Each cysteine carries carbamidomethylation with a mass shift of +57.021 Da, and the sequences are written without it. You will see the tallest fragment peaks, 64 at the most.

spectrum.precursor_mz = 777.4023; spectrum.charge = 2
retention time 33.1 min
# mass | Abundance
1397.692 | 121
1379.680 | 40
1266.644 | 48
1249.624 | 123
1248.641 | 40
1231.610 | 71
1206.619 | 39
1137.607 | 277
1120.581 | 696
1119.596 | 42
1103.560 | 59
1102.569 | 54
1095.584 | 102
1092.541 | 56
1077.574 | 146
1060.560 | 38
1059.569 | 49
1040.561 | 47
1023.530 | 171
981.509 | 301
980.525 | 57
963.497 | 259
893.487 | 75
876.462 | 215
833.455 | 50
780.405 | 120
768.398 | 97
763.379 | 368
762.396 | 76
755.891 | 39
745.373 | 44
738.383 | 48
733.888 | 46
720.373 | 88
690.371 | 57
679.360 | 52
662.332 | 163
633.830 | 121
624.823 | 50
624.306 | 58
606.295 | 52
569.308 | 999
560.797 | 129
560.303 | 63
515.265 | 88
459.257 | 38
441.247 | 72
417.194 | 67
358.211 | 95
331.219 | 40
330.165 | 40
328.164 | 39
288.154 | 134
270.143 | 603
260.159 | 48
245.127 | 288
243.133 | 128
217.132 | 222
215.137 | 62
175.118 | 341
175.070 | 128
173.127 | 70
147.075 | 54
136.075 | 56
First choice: SSIEPFLTFSNRR - 0.99
Modified residues: none
Precursor mass error: -6.3 ppm
Bonds covered: 10 of 12
Organism: Flavobacterium johnsoniae
Observed mass: 1552.790 Da
Stretches of unproven order: F9-N11
Peak identities:
y9^2+	569.308
y9-NH3	1120.581
b3-H2O	270.143
y6-NH3	763.379
y1	175.118
int. PF	245.127
y9	1137.607
int. PF-CO	217.132
y7-NH3	876.462
y8-NH3	1023.530
y5-NH3	662.332
b3	288.154
y9-NH3^2+	560.797
int. IE	243.133
b2	175.070
y10-NH3	1249.624
y10^2+	633.830
y6	780.405
prec-H2O^2+	768.398
int. PFL	358.211
y4-NH3	515.265
y6-H2O	762.396
y7	893.487
b4	417.194
y9-H2O^2+	560.303
int. LT	215.137
y11^2+	690.371
a2	147.075
y5	679.360
y10-H2O^2+	624.823
a3	260.159
y10	1266.644
y8	1040.561
y12^2+	733.888
y9-H2O	1119.596
y10-H2O	1248.641
b12	1379.680
y2	331.219
int. SIE	330.165
int. PFLT	459.257

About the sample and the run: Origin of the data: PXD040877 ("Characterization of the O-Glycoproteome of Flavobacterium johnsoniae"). The sample under study is from Flavobacterium johnsoniae UW101. Conditions of this sample: strain: UW101; material: soluble fraction; extract: SDS-PAGE gel bands, trypsin digest. Proteins were cut into peptides with trypsin. Data were collected on Orbitrap Fusion Lumos.